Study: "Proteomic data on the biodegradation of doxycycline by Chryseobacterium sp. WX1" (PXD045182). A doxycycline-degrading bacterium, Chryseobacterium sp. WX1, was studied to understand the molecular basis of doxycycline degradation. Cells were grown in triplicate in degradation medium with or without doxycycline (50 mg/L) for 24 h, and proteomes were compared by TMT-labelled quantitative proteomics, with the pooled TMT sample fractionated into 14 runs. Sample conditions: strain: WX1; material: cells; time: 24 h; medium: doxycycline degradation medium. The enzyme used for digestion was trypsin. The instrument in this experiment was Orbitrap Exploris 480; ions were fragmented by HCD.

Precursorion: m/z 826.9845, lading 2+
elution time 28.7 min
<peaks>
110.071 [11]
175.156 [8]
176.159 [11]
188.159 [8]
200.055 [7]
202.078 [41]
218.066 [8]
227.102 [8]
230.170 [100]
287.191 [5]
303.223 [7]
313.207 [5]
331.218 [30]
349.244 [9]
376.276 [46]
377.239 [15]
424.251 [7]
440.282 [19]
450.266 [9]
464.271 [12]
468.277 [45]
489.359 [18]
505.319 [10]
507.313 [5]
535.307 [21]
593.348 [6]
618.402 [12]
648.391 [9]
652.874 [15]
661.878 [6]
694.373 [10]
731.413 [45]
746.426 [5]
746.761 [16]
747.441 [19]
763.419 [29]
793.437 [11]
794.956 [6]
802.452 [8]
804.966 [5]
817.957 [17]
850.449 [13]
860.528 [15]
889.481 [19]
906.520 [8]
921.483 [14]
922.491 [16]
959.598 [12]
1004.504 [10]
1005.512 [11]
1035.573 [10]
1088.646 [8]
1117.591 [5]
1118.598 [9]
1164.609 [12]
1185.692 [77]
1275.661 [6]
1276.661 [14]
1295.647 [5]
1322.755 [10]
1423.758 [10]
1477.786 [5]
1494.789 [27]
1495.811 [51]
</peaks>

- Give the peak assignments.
  376.276	y1
489.359	y2
618.402	y3
747.441	y4
860.528	y5
959.598	y6
1088.646	y7
1185.692	y8
593.348	y8 2+
1322.755	y9
661.878	y9 2+
331.218	b1
468.277	b2
694.373	b4
793.437	b5
906.520	b6
1035.573	b7
1164.609	b8
652.874	y9-H2O 2+
450.266	b2-H2O
303.223	a1
440.282	a2
110.071	imm. H
230.170	cleaved tag

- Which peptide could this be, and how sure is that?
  {"[TMT6plex]-THPEVLEELK[TMT6plex]": "99%"}

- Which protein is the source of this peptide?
  Glutamate-1-semialdehyde 2,1-aminomutase (hemL, A0ABM8K4W0, Chryseobacterium gambrini), residues 69 to 78 (shared; other genes: 1).

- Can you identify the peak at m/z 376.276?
  m/z 376.276 represents y1, namely the last residue (K), charge 1+.

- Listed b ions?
  b1, b2, b4, b5, b6, b7 and b8.

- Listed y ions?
  y1, y2, y3, y4, y5, y6, y7, y8 and y9.